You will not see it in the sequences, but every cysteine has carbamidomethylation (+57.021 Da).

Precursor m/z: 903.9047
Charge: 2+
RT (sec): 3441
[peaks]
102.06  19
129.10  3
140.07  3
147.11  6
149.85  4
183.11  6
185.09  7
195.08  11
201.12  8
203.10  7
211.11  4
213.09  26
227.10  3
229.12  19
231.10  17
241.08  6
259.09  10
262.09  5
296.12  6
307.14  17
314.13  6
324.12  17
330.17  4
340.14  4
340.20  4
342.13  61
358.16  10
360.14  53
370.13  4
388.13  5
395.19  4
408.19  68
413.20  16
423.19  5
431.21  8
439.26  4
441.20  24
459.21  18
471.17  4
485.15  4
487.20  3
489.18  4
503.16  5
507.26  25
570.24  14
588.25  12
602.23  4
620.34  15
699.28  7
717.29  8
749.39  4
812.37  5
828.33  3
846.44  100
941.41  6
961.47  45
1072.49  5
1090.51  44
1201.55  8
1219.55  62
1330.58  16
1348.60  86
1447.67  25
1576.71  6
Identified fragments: [(147.11, "y1 +K"), (307.14, "y2 +C"), (408.19, "y3 +T"), (507.26, "y4 +V"), (620.34, "y5 +L"), (749.39, "y6 +E"), (846.44, "y7 +P"), (961.47, "y8 +D"), (1090.51, "y9 +E"), (1219.55, "y10 +E"), (1348.60, "y11 +E"), (1447.67, "y12 +V"), (1576.71, "y13 +E"), (231.10, "b2 +ET"), (360.14, "b3 +E"), (459.21, "b4 +V"), (588.25, "b5 +E"), (717.29, "b6 +E"), (129.10, "y1-H2O"), (1072.49, "y9-H2O"), (1201.55, "y10-H2O"), (1330.58, "y11-H2O"), (213.09, "b2-H2O"), (342.13, "b3-H2O"), (441.20, "b4-H2O"), (570.24, "b5-H2O"), (699.28, "b6-H2O"), (828.33, "b7-H2O"), (102.06, "a1"), (203.10, "a2"), (431.21, "a4"), (183.11, "internal-VT-H2O"), (201.12, "internal-VT"), (211.11, "internal-EV-H2O"), (227.10, "internal-PE"), (229.12, "internal-EV"), (241.08, "internal-EE-H2O"), (259.09, "internal-EE"), (262.09, "internal-TC"), (330.17, "internal-TEV"), (358.16, "internal-EVE"), (370.13, "internal-EEE-H2O"), (388.13, "internal-EEE"), (439.26, "internal-PELV"), (471.17, "internal-EEDP"), (487.20, "internal-EVEE"), (503.16, "internal-EEED")]
Plausible peptides:
* ETEVEEEDPELVTCK, very high
Modified residues: only the fixed ones
Elemental formula: C74H119N17O33S
Calculated monoisotopic mass: 1805.7877 Da
Precursor mass error: +4.0 ppm
Cleavages seen: 13 of 14
Measured neutral mass: 1805.795 Da
Order taken from the database: E1-T2

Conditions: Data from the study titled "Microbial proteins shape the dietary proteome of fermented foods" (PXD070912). Digestion: trypsin. Fragmentation: HCD; instrument: Orbitrap Exploris 480.